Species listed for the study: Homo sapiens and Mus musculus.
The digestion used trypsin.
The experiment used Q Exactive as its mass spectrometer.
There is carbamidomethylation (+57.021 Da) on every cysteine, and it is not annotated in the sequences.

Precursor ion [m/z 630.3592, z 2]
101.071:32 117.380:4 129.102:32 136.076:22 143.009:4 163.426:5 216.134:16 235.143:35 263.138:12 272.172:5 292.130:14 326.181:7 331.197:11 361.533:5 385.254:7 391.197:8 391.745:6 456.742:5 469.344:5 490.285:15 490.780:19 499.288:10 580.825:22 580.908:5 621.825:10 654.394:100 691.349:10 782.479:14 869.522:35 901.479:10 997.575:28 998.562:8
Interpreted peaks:
y2+: 272.172
y3+: 385.254
y6+: 654.394
y7+: 782.479
y7++: 391.745
y8+: 869.522
y9+: 997.575
y9++: 499.288
y10++: 580.825
b2+: 263.138
b3+: 391.197
y9-H2O++: 490.285
y9-NH3++: 490.780
a2+: 235.143
int SK: 216.134
int YQ: 292.130
imm. Q: 101.071
imm. Y: 136.076
Call: VYQSKPATLPR - secure
PTMs: none; Calculated mass: 1258.7034 Da; Explained intensity: 77%; Bond coverage: 7 of 10; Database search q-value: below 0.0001; Source protein: Mitochondrial nucleoid-associated protein 1 (MTNAP1, Q9BSJ5); Residues: 41-51; Taxon: Homo sapiens; Observed mass: 1258.704 Da; Residues the ladder does not order: P6-T8, P10-R11